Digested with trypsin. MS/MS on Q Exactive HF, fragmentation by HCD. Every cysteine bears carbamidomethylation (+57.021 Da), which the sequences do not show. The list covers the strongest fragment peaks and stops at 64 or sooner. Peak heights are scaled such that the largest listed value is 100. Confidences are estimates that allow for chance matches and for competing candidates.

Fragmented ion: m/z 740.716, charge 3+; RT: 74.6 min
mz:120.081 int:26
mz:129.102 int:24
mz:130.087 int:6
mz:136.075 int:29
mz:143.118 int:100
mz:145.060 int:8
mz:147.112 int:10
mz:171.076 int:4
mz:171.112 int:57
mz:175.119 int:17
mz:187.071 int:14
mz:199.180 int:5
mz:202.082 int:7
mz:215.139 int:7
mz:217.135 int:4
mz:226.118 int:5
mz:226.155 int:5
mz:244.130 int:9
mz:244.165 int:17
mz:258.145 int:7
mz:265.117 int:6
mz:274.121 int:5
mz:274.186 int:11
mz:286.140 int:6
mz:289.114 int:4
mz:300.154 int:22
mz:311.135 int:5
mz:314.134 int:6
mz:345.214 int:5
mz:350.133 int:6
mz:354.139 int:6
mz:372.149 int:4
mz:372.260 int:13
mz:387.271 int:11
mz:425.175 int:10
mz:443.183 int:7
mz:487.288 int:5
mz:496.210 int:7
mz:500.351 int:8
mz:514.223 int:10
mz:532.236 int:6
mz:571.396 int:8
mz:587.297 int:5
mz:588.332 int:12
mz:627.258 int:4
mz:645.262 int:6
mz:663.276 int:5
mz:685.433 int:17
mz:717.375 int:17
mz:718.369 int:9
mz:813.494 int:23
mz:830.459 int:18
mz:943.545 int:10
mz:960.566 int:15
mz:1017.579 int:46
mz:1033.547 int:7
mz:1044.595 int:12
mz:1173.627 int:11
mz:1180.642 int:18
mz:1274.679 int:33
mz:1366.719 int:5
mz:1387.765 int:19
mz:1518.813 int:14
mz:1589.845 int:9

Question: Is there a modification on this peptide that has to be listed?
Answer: The answer is no.

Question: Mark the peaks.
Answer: {"129.102": "y1-H2O", "130.087": "y1-NH3", "143.118": "a2", "145.060": "internal-SG", "147.112": "y1", "171.112": "b2", "202.082": "internal-SGG", "215.139": "internal-IT", "226.155": "y2-H2O", "244.130": "internal-DK", "244.165": "y2", "258.145": "b3", "274.121": "internal-AAM", "289.114": "internal-SGGS", "372.260": "y3", "487.288": "y4", "588.332": "y5", "717.375": "y6", "830.459": "y7", "943.545": "y8", "1044.595": "y9", "1173.627": "y10", "1274.679": "y11", "1387.765": "y12", "1518.813": "y13", "1589.845": "y14"}

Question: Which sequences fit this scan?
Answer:
#1 AVSGGSTAAMITETIIETDKPK 99%

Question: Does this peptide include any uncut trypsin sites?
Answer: Missed sites: 0.